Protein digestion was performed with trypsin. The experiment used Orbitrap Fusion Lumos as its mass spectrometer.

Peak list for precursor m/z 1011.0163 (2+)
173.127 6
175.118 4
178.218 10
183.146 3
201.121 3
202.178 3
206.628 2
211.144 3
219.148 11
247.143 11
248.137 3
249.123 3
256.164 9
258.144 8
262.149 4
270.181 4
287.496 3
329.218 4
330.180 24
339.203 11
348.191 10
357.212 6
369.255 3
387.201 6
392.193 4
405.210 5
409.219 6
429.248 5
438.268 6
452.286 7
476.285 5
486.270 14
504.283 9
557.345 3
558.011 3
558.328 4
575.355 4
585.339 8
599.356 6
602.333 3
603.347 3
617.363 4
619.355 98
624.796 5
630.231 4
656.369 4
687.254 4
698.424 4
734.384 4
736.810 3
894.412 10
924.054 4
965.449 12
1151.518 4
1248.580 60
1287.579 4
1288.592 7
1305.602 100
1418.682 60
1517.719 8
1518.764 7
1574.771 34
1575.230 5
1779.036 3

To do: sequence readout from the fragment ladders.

The precursor ion (m/z 1011.0163, charge 2+) has a neutral mass of 2020.018 Da.

The y ladder begins at 19.018 (water plus a proton) and is read from the C-terminus:
y1 175.118: +156.100 = R
y2 262.149: +87.031 = S
y3 409.219: +147.070 = F
y5 619.355: +210.136 = tentatively L/I + P, order unknown
y6 734.384: +115.029 = D
y7 894.412: +160.028 = C(+57.02)
y8 965.449: +71.037 = A
y9 1151.518: +186.069 = W
y10 1248.580: +97.062 = P
y11 1305.602: +57.022 = G
y12 1418.682: +113.080 = L/I
y ion 1574.771: +156.089 = tentatively R, or G + V, order unknown
Interval from the last y ion to the full peptide (MH+): 446.25 = an open gap

For the b series, read from the N-terminus and start from a proton (1.007):
b2 247.143: +246.136 = tentatively F + V, order unknown
b3 348.191: +101.048 = T
b ion 504.283: +156.092 = tentatively R, or G + V, order unknown
b ion 603.347: +99.064 = V

Given the precursor mass, the b ion at 348.191 and the y ion at 1574.771 break bonds that are 99.07 apart: V
Given the precursor mass, the b ion at 504.283 and the y ion at 1574.771 break bonds that are 57.02 apart: G

From these steps alone: {246.136}TVGVLGPWAC[Carbamidomethyl]D{210.136}FSR. Mass does not tell L from I, so L stands for either.

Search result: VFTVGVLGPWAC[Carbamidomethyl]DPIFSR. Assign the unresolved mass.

246.136 = VF (calculated 246.137)
210.136 = PI (calculated 210.137)
Its calculated mass is 2020.024 Da, and the precursor gives 2020.018.

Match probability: 99%
Annotated peaks: y11 1305.602, y5 619.355, y12 1418.682, y10 1248.580, y14 1574.771, b3-H2O 330.180, b5-H2O 486.270, y8 965.449, b2 247.143, a2 219.148, y7 894.412, b3 348.191, internal VGV 256.164, b5 504.283, b6-H2O 585.339, internal TVG 258.144, y11-NH3 1288.592, y3 409.219, internal TVGV 357.212, internal TV-CO 173.127, a5 476.285, y10++ 624.796, b4-H2O 429.248, internal FTVG 405.210, y1 175.118, y9 1151.518, y11-H2O 1287.579, b7-H2O 698.424, internal GVL 270.181, internal PWAC[Carbamidomethyl]D 630.231, a6 575.355, y6 734.384, y3-NH3 392.193, y2 262.149, internal FT 249.123, y5-NH3 602.333, internal TV 201.121, b6 603.347, internal PI 211.144